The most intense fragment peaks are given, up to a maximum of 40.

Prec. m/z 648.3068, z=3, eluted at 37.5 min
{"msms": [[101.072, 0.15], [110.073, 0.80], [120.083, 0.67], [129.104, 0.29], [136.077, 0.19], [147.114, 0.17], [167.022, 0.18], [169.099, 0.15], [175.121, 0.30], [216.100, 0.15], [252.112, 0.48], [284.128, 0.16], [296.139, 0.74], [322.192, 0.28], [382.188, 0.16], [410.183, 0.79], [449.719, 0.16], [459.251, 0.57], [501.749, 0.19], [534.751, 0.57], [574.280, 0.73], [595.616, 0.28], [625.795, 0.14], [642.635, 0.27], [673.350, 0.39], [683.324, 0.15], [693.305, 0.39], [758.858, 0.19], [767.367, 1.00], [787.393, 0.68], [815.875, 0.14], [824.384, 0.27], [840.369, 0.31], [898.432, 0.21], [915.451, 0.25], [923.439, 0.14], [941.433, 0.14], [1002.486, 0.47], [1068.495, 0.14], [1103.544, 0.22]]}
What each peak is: 767.367: y13++, 110.073: imm(H), 410.183: b4, 296.139: b3, 574.280: y4, 787.393: y6, 120.083: imm(F), 459.251: y3, 252.112: internal HN, 1002.486: y8, 673.350: y5, 693.305: b7, 840.369: b8, 175.121: y1, 595.616: y15+++, 322.192: y2, 824.384: y14++, 642.635: parent-NH3+++, 915.451: y7, 1103.544: y9, 898.432: y7-NH3, 758.858: y13-NH3++, 501.749: y8++, 284.128: internal PAD, 382.188: a4, 449.719: y7-NH3++, 169.099: internal PA, 101.072: imm(Q), 216.100: internal SQ, 683.324: y11++, 941.433: b9, 815.875: y14-NH3++
First choice: TGHNPADFTSQNVDHFR (high, 99%)
Chemical formula: C83H119N27O28
Intensity explained: 87%
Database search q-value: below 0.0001
Observed mass: 1941.899 Da
Order taken from the database: T1-G2, P5-A6

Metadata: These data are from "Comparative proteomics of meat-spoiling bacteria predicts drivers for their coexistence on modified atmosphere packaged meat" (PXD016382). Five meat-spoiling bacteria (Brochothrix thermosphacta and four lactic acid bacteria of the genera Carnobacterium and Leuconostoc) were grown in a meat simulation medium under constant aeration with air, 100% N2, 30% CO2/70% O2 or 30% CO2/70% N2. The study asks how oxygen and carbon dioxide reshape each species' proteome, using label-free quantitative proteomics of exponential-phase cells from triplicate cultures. The proteins underwent trypsin digestion. Instrument = Q Exactive HF-X; fragmentation = HCD.